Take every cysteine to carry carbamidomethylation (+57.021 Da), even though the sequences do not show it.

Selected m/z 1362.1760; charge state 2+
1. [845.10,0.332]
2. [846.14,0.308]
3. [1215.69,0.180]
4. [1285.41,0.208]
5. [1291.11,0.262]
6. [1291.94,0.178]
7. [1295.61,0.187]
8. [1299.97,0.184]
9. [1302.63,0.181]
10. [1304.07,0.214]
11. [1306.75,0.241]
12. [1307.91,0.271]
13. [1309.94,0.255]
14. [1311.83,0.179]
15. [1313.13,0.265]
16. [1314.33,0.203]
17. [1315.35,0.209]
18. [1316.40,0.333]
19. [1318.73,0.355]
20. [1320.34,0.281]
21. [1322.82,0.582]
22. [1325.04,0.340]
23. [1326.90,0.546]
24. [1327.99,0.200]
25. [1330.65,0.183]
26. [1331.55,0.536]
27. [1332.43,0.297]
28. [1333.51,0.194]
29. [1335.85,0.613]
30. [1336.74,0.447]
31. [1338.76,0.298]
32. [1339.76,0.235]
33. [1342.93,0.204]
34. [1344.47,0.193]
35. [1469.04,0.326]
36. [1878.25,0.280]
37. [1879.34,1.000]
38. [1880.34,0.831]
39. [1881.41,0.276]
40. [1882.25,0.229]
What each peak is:
1338.76	y12
1215.69	y22-H2O++
1339.76	y12 M+1
Sequence: FQELVEVPWEGATTVAALFEQACK 45%; else SKM(+15.99)PPELANALSHEREAVENSEIR 20%
The fragments do not clearly separate these candidates.

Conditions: Peptides were generated by digestion with trypsin. Fragmentation mode: CID. The fragment scans are low resolution (about ±0.5 m/z).